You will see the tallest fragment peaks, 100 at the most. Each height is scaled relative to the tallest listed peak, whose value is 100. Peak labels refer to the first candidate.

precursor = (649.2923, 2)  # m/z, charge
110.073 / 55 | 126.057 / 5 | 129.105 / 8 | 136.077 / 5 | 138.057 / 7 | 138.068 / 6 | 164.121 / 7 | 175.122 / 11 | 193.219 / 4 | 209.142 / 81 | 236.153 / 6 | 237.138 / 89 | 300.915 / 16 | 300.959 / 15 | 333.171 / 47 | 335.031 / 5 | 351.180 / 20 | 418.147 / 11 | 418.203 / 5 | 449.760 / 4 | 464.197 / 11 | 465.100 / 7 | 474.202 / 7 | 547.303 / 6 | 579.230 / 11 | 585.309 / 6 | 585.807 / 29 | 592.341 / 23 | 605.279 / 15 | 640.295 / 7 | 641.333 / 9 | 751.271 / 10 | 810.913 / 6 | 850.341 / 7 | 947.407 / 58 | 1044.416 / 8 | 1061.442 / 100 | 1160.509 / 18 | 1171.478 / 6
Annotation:
110.073: immonium H
175.122: y1
209.142: a2
237.138: b2
333.171: b3-H2O
351.180: b3
464.197: y3
474.202: y8(2+)
547.303: b5
579.230: y4
640.295: prec-H2O(2+)
751.271: y6
850.341: y7
947.407: y8
1044.416: y9-NH3
1061.442: y9
1160.509: y10
Peptide call: HVNPVGDDC(cam)ER - 99%
Calculated mass: 1296.5517 Da; Precursor error: +14.1 ppm; Explained intensity: 73%; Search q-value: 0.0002; Protein match: Magnesium-transporting ATPase, P-type 1 (mgtA, A0AAW9K3E9); Taxon: Carnobacterium maltaromaticum; Observed mass: 1296.570 Da

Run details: Sample details: material: bacterial cells; medium: meat simulation medium; time: exponential growth phase. Proteolysis was carried out with trypsin. These are HCD spectra acquired on Q Exactive HF-X.